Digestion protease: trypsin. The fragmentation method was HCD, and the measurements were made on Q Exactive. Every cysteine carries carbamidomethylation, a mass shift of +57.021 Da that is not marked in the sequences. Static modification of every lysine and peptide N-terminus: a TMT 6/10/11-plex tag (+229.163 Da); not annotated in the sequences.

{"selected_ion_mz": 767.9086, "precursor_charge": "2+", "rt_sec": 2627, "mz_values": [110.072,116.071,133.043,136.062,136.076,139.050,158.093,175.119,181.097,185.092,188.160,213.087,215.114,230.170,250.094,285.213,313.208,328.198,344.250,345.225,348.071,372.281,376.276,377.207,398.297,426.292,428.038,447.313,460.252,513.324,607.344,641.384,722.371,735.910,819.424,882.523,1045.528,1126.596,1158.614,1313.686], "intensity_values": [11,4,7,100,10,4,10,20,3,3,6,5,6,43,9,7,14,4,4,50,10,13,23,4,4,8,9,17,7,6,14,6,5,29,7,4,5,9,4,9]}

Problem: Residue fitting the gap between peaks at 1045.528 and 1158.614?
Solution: The gap amounts to 113.086; the matching residue is leucine or isoleucine (L/I) at residue mass 113.084.

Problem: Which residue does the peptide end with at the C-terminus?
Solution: R = arginine.

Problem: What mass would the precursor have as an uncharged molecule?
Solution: Computed: 1533.803 Da. Method: (m/z − 1.00728) × 2.

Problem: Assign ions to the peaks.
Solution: y1 (175.119), y3 (345.225), y4 (460.252), y9 (1045.528), y10 (1158.614), b1 (377.207), y1-NH3 (158.093), y2-NH3 (215.114), y3-NH3 (328.198), b2-CH4SO (426.292), b3-CH4SO (513.324), b4-CH4SO (641.384), b6-CH4SO (882.523), b8-CH4SO (1126.596), parent-CH4SO++ (735.910), intact tag (230.170)

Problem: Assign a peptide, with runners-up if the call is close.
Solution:
1) M(ox)ISQQLEDLGR (99%)

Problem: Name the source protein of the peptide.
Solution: Utrophin (Utrn, E9Q6R7), residues 782 to 792.

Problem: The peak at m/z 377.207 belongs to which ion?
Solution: The identity of the m/z 377.207 peak is b1: the first residue (M), charge 1+.

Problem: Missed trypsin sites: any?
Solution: None.